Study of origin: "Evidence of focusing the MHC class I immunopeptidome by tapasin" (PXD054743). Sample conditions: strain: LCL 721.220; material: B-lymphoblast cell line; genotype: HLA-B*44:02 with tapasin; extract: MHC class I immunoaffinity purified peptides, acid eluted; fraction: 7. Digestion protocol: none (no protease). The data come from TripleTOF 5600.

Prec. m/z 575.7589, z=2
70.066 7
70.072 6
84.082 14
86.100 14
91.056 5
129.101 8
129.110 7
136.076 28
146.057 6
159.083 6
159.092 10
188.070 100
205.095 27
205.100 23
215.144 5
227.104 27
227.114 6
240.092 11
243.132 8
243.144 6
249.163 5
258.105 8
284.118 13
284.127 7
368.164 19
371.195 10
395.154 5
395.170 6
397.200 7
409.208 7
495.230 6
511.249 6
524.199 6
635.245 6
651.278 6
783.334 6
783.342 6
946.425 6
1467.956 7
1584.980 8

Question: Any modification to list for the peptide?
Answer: No, there is none to report.

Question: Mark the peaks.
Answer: 136.076 [Y immonium], 205.095 [y1], 368.164 [y2], 371.195 [b3], 159.092 [W immonium], 243.132 [b2], 70.066 [P immonium], 284.127 [internal-EGP], 946.425 [b8], 783.342 [b7], 651.278 [y5]

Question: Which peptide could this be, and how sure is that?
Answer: IEQEGPEYW 0.99

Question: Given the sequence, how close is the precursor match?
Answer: With a calculated m/z of 575.7562, the error comes to +4.7 ppm.